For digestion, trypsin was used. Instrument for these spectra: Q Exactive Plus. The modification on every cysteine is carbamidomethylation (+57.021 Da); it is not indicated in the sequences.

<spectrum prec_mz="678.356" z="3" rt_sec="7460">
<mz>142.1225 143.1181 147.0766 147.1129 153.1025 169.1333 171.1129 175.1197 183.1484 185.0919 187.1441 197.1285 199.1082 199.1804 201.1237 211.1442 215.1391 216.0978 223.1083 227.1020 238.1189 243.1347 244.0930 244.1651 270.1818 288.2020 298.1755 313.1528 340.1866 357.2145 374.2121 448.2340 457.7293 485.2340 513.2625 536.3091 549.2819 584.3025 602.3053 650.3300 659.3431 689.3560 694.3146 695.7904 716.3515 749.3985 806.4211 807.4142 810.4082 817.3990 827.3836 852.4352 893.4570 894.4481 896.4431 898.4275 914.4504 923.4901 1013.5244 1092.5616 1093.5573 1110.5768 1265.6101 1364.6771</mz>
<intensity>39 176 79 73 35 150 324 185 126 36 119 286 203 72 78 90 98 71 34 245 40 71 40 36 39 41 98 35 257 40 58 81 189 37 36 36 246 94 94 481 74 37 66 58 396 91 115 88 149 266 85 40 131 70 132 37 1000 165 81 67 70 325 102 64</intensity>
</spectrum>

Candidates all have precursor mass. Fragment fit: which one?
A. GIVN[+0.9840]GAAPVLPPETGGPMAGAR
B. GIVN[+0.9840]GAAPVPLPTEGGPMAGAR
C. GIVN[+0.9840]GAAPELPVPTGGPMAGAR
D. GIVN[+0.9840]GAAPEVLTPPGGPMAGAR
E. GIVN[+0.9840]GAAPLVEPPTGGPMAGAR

Candidate C, GIVN[+0.9840]GAAPELPVPTGGPMAGAR. The number of matched b and y ions is 9 for A, 8 for B, 15 for C, 9 for D and 11 for E.

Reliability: 95%
Matched peaks: 914.4504 [y10], 716.3515 [y8], 1110.5768 [y12], 171.1129 [b2], 197.1285 [int. PV], 817.3990 [y9], 340.1866 [int. PEL], 227.1020 [int. PE], 199.1082 [int. PT], 457.7293 [y10^2+], 175.1197 [y1], 143.1181 [a2], 923.4901 [b10], 169.1333 [int. PV-CO], 810.4082 [b9], 896.4431 [y10-H2O], 183.1484 [int. LP-CO], 215.1391 [int. EL-CO], 298.1755 [int. VPT], 584.3025 [b7], 602.3053 [y6], 211.1442 [int. LP], 1013.5244 [y11], 659.3431 [y21^3+], 243.1347 [int. EL], 216.0978 [int. TGG], 1093.5573 [y12-NH3], 1092.5616 [y12-H2O], 374.2121 [y4], 244.0930 [int. N[+0.9840]GA], 270.1818 [b3], 536.3091 [int. PELPV], 513.2625 [b6], 313.1528 [int. PTGG], 153.1025 [b2-H2O]